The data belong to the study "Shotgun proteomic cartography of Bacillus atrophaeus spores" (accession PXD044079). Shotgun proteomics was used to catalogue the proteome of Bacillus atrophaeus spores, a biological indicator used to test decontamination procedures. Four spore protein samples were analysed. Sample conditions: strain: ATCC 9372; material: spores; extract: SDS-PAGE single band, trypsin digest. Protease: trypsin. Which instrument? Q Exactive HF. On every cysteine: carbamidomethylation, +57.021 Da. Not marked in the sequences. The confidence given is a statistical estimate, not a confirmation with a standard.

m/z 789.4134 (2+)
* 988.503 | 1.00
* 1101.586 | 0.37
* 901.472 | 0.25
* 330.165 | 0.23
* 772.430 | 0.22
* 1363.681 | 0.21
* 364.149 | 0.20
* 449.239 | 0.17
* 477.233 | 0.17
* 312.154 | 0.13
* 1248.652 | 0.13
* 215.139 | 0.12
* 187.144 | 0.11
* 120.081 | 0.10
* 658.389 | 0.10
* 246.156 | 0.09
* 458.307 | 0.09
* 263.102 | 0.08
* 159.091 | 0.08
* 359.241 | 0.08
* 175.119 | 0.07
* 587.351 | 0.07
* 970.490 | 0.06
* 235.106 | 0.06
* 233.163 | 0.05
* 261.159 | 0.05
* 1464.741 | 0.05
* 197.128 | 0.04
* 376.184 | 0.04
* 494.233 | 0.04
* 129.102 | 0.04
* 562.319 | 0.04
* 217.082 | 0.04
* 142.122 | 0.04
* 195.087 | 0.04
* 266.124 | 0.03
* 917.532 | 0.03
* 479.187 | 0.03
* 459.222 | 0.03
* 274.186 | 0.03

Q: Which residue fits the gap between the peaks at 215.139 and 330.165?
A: Peak-to-peak difference 115.026; matches aspartate (D), residue mass 115.027.

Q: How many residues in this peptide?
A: Length: 14 residues.

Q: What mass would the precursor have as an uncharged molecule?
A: The value is 1576.812 Da, the product of (m/z − 1.00728) and 2.

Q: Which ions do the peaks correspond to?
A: 120.081 = imm. F; 175.119 = y1; 187.144 = a2; 197.128 = b2-18; 215.139 = b2; 217.082 = int TD; 233.163 = int FL-28; 235.106 = int DF-28; 246.156 = y2; 261.159 = int FL; 263.102 = int DF; 312.154 = b3-18; 330.165 = b3; 359.241 = y3; 364.149 = int TDF; 376.184 = int DFL; 449.239 = a4; 458.307 = y4; 459.222 = b4-18; 477.233 = b4; 587.351 = y5; 658.389 = y6; 772.430 = y7; 901.472 = y8; 970.490 = y9-18; 988.503 = y9; 1101.586 = y10; 1248.652 = y11; 1363.681 = y12; 1464.741 = y13

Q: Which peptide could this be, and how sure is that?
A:
#1 ITDFLSENAEVIAR (firm, 99%)

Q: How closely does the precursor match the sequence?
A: With a calculated m/z of 789.4121, the error comes to +1.6 ppm.